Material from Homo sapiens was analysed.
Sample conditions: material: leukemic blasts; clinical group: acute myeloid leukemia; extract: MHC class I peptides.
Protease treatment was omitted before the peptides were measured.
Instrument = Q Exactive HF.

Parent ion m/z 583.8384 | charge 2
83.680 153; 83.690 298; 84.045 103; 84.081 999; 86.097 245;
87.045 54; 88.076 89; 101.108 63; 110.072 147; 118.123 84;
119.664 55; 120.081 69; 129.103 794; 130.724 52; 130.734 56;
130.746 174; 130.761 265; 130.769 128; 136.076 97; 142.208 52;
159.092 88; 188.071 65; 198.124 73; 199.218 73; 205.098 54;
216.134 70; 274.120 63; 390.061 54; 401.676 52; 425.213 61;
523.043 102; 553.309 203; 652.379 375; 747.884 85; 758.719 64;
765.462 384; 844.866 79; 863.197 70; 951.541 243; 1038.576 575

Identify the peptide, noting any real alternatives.
KSWIVKRSY
ID confidence: 99%

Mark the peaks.
84.081 K-NH3 immonium | 86.097 L/I immonium | 101.108 a1 | 136.076 Y immonium | 159.092 W immonium | 198.124 b2-H2O | 216.134 b2 | 425.213 y3 | 553.309 y4 | 652.379 y5 | 765.462 y6 | 951.541 y7 | 1038.576 y8